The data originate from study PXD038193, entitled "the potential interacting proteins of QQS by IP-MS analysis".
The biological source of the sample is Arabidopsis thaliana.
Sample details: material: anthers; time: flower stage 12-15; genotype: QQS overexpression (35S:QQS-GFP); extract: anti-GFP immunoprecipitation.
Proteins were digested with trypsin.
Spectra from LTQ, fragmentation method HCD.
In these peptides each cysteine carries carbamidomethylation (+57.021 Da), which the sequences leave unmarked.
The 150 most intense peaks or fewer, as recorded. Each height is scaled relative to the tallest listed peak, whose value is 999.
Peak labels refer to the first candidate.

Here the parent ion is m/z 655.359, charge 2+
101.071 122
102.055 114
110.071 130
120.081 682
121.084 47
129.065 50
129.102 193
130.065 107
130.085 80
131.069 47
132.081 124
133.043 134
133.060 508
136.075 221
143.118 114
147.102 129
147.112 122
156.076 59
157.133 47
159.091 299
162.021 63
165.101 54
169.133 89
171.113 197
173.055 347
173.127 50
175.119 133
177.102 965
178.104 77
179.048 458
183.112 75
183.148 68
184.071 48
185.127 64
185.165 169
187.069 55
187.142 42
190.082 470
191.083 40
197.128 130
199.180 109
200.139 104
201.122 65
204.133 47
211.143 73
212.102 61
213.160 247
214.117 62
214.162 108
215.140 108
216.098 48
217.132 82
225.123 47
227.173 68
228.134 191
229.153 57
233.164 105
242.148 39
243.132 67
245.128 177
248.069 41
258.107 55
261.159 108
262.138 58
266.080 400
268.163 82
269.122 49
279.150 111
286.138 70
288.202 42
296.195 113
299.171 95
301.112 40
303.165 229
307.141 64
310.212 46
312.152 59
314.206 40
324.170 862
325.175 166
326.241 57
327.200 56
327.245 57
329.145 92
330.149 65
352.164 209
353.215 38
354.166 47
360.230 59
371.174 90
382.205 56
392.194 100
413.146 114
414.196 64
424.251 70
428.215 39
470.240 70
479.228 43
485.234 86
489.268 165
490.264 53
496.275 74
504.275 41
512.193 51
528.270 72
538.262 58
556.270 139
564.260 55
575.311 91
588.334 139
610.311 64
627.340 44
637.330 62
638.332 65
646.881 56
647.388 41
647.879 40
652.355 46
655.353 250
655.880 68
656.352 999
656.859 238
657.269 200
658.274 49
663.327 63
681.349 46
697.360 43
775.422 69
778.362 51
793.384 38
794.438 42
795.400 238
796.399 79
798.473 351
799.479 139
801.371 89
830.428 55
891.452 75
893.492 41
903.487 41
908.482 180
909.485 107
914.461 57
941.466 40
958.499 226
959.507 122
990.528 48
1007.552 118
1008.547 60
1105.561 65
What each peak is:
y1 133.060
y2 190.082
y3 303.165
b2 212.102
b3 269.122
b4 382.205
b6 610.311
b8 795.400
b9 908.482
b10 1007.552
y2-NH3 173.055
y3-NH3 286.138
b8-NH3 778.362
b9-NH3 891.452
b10-NH3 990.528
prec(2+) 655.353
imm(Q) 101.071
y2 13C 191.083
b8 13C 796.399
b9 13C 909.485
b10 13C 1008.547
What it could be:
- NPGILDGQLVIGN	99%
PTMs: none; Chemical formula: C57H96N16O19; Calculated mass: 1308.7038 Da; Share of listed intensity explained: 17%; Cleavages seen: 9 of 12; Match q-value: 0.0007; Precursor neutral mass: 1308.703 Da; Cleavage: one end was not made by the enzyme; Residues the ladder does not order: N1-P2, L5-D6, G7-Q8